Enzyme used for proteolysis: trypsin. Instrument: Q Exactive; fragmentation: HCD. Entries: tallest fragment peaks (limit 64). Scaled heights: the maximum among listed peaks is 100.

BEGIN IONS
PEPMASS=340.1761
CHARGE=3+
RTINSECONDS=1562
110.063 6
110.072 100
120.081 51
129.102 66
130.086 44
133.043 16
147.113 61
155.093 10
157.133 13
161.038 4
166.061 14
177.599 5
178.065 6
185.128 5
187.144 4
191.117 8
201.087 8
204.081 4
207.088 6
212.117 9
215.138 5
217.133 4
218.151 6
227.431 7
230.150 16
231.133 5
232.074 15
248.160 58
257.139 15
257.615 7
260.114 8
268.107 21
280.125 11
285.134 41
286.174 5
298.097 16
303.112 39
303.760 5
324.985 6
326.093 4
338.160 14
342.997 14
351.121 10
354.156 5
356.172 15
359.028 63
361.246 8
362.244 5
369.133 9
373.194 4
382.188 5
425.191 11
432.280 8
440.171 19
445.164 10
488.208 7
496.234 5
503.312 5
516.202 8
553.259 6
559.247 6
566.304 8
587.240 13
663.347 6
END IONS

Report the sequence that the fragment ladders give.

The 3+ precursor ion, m/z 340.1761, has neutral mass 1017.506 Da.

Series: y; read from: C-terminus; start: water plus a proton (19.018):
y1 147.113: +128.095 = K
y2 248.160: +101.047 = T
y3 361.246: +113.086 = L/I
y4 432.280: +71.034 = A
y6 663.347: +231.067 = a gap consistent with A + C(+57.02)
From the last y ion up to MH+: 355.17 = a gap (residues unknown)

b series (read from the N-terminus; start 1.007, a proton):
b 356.172: +355.165 = a gap (residues unknown)
b 516.202: +160.030 = C(+57.02)
b 587.240: +71.038 = A

So far the sequence reads [gap 355.165]C[Carbamidomethyl]AALTK, with masses in place of the unread parts. Read L as L or I.

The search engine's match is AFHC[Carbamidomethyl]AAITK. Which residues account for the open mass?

The gap of 355.165 is AFH, calculated 355.164.
Peptide mass: 1017.507 Da (calculated).

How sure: 0.99
Identified fragments:
* 147.113 = y1
* 248.160 = y2
* 361.246 = y3
* 432.280 = y4
* 663.347 = y6
* 356.172 = b3
* 516.202 = b4
* 587.240 = b5
* 129.102 = y1-H2O
* 130.086 = y1-NH3
* 230.150 = y2-H2O
* 231.133 = y2-NH3
* 338.160 = b3-H2O
* 191.117 = a2
* 488.208 = a4
* 559.247 = a5
* 157.133 = int AI-CO
* 185.128 = int AI
* 187.144 = int IT-CO
* 204.081 = int C[Carbamidomethyl]A-CO
* 215.138 = int IT
* 232.074 = int C[Carbamidomethyl]A
* 257.139 = int FH-CO
* 285.134 = int FH
* 286.174 = int AIT
* 298.097 = int HC[Carbamidomethyl]
* 303.112 = int C[Carbamidomethyl]AA
* 369.133 = int HC[Carbamidomethyl]A
* 440.171 = int HC[Carbamidomethyl]AA
* 445.164 = int FHC[Carbamidomethyl]
* 110.072 = imm H
* 120.081 = imm F
* 133.043 = imm C(cam)